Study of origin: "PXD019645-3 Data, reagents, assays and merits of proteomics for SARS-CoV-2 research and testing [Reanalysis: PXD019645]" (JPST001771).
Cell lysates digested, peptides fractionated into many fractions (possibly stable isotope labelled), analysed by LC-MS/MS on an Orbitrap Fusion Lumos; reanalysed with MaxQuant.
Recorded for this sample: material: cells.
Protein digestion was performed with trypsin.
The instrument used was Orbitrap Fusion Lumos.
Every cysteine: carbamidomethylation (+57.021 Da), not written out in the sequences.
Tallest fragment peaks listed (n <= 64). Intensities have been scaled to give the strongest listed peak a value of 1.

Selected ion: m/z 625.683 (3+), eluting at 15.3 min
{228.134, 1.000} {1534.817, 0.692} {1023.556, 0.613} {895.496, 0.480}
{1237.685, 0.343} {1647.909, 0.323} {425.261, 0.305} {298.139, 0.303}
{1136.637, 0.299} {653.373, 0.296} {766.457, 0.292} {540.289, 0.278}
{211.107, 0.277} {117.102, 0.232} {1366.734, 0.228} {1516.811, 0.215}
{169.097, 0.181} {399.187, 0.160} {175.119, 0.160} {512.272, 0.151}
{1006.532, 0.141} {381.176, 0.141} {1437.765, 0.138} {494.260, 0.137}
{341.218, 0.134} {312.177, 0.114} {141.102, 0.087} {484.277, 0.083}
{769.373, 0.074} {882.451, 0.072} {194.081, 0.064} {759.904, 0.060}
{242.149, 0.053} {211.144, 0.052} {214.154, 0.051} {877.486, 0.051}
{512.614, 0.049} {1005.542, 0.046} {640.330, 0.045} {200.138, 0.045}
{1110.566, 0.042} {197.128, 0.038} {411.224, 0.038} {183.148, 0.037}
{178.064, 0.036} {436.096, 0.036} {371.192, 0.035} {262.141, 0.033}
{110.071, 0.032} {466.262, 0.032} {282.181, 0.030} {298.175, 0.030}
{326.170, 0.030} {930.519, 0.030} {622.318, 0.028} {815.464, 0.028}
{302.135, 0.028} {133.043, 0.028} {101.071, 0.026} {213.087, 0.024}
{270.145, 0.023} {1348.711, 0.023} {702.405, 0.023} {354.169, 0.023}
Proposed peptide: VQLPAETLQELLDLHR
How sure: near certain, 99%
Elemental formula: C83H139N23O26
Monoisotopic mass: 1874.0262 Da
Cleavages seen: 14 of 15
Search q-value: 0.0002
Observed mass: 1874.027 Da
Stretches of unproven order: V1-Q2
Fragment matches: 228.134 (b2); 1534.817 (y13); 1023.556 (y8); 895.496 (y7); 1237.685 (y10); 1647.909 (y14); 425.261 (y3); 298.139 (PAE internal); 1136.637 (y9); 653.373 (y5); 766.457 (y6); 540.289 (y4); 211.107 (b2-NH3); 1366.734 (y11); 1516.811 (y13-H2O); 169.097 (PA internal); 399.187 (PAET internal); 175.119 (y1); 512.272 (PAETL internal); 1006.532 (y8-NH3); 1437.765 (y12); 341.218 (b3); 312.177 (y2); 141.102 (PA-CO internal); 484.277 (LQEL internal); 242.149 (QL internal); 211.144 (LP internal); 214.154 (QL-CO internal); 877.486 (y7-H2O); 1005.542 (y8-H2O); 640.330 (PAETLQ internal); 200.138 (a2); 411.224 (LPAE internal); 183.148 (LP-CO internal); 371.192 (LQE internal); 110.071 (imm(H)); 282.181 (LPA internal); 302.135 (AET internal); 101.071 (imm(Q)); 1348.711 (y11-H2O)